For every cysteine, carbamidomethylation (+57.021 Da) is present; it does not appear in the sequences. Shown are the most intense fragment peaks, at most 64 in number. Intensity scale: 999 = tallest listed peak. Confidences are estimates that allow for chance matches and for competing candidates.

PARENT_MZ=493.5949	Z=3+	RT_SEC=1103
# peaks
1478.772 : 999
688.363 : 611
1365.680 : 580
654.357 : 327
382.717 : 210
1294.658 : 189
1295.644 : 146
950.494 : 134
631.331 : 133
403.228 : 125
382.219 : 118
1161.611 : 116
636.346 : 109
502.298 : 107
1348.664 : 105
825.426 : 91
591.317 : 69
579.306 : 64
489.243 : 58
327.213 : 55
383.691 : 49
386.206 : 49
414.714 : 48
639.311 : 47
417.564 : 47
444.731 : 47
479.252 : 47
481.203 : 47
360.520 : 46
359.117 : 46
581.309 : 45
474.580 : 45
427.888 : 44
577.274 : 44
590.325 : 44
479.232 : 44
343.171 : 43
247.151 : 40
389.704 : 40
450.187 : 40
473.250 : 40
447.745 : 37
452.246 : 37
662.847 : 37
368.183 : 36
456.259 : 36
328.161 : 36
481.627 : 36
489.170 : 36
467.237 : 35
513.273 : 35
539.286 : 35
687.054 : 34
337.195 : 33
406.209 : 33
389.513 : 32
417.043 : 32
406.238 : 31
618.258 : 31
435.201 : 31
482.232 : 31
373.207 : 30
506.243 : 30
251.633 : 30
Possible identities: {"LADRPTHGEVLDR": "firm"}
Modifications: none
Precursor mass error: -0.6 ppm
Matched intensity: 63%
Bond coverage: 9 of 12
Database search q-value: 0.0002
Protein match: Sensor protein DivL (divL, Q9RQQ9)
Taxon: Caulobacter vibrioides
Measured neutral mass: 1477.763 Da
Cleavage: one end was not made by the enzyme
Interpreted peaks: p at 1478.772; y6 at 688.363; y12 at 1365.680; b6 at 654.357; y11 at 1294.658; y5 at 631.331; y3 at 403.228; y10-H2O at 1161.611; b6-H2O at 636.346; y4 at 502.298; y12-NH3 at 1348.664; y7 at 825.426; b9(2+) at 489.243; y3-NH3 at 386.206; y11-NH3(2+) at 639.311; y10-H2O(2+) at 581.309; y10(2+) at 590.325; int ADR at 343.171; b4 at 456.259

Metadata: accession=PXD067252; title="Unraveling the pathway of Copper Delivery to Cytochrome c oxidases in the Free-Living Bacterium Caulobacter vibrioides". organism=Caulobacter vibrioides NA1000. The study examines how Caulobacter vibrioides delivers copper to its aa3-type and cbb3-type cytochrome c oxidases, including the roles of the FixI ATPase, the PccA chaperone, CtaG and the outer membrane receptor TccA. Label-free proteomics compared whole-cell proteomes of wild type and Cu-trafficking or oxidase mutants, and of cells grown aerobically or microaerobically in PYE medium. Sample details: strain: NA1000; material: whole cells. Proteolysis was carried out with trypsin. The spectra were recorded on timsTOF Pro.